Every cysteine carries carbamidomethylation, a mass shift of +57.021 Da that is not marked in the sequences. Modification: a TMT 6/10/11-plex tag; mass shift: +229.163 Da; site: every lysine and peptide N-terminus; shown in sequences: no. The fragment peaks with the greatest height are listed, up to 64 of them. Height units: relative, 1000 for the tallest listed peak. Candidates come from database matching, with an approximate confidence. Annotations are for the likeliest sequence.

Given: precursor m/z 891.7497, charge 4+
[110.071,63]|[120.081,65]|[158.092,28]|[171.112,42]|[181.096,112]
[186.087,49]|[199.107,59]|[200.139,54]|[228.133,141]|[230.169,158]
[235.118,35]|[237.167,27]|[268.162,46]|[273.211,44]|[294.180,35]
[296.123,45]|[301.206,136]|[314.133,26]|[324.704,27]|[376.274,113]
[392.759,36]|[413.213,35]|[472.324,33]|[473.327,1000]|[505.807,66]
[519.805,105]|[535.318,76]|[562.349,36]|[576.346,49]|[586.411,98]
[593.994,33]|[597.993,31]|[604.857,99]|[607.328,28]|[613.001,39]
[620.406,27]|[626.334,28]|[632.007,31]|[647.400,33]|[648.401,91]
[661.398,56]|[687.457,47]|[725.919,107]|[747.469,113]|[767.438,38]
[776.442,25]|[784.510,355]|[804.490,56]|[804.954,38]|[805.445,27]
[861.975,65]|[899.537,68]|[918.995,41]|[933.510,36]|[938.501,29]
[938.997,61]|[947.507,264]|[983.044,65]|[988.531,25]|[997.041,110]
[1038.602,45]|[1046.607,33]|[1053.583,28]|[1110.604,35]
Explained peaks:
473.327 y2
784.510 y5
947.507 b18++
230.169 intact tag
228.133 IN internal
301.206 b1
376.274 y1
747.469 b5
181.096 PT-H2O internal
997.041 b19++
725.919 b12++
519.805 b8++
604.857 b10++
586.411 y3
648.401 b4
535.318 b3
899.537 y6
861.975 b15++
120.081 immonium F
110.071 immonium H
938.997 b18-NH3++
199.107 PT internal
661.398 b11++
804.490 b6
200.139 IN-CO internal
576.346 b9++
186.087 NA internal
687.457 y4
268.162 b3++
1038.602 b8
296.123 DPT-H2O internal
273.211 a1
171.112 LG internal
918.995 b17++
613.001 b17+++
804.954 b14++
767.438 b13-H2O++
392.759 y5++
413.213 NLNA internal
1110.604 b21++
235.118 PH internal
593.994 b16+++
1046.607 y7
632.007 b18+++
938.501 b18-H2O++
158.092 NA-CO internal
1053.583 b20++
237.167 y2++
324.704 b4++
620.406 a4
314.133 DPT internal
988.531 b19-NH3++
776.442 b13++
Possible peptides:
1. APHLVGPHLGLETGNGGGVINLNAFDPTLPK	99%
Molecular formula: C156[13C]8H261N41[15N]2O45
Precursor error: +0.9 ppm
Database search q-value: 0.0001
Order not fixed by the main ion series: P2-H3, P7-H8, L22-A24

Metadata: The sample was prepared from Homo sapiens. The protein sample was treated with trypsin for digestion. Peptides were fragmented with HCD and the spectra were recorded on Q Exactive.